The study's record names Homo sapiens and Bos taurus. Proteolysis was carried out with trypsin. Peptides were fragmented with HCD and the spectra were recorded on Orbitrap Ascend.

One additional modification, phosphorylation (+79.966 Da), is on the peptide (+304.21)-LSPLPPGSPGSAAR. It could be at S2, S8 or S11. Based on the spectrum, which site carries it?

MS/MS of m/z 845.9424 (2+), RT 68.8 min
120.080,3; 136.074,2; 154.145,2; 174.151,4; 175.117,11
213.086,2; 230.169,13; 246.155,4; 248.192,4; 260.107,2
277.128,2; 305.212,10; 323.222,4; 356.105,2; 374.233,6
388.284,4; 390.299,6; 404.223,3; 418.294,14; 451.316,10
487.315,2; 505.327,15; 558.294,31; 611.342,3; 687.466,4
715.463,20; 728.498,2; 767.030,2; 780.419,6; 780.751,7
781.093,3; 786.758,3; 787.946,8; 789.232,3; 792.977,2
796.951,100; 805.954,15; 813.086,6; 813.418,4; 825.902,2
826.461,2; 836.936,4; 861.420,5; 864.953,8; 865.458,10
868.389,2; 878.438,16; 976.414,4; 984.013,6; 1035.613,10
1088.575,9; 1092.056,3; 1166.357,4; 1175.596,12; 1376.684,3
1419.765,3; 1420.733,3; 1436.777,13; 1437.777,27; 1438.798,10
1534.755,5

The answer is S8, corresponding to (+304.21)-LSPLPPGS(+79.97)PGSAAR. Localization to S8 is in line with y4+ at 404.223 and y6+ at 558.294; localization to S11 is not. S8, not S2, is consistent with b2+ at 505.327, b4+ at 715.463 and y10+ at 976.414.

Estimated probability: 99%
Peak assignments: 796.951 = prec-H3PO4++, 558.294 = y6+, 715.463 = b4+, 878.438 = y10-H3PO4+, 505.327 = b2+, 418.294 = b1+, 1175.596 = y13-H3PO4+, 175.117 = y1+, 305.212 = cleaved tag, 1035.613 = b8-H3PO4+, 1088.575 = y12-H3PO4+, 390.299 = a1+, 687.466 = a4+, 976.414 = y10+, 836.936 = prec-H2O++, 246.155 = y2+, 404.223 = y4+, 487.315 = b2-H2O+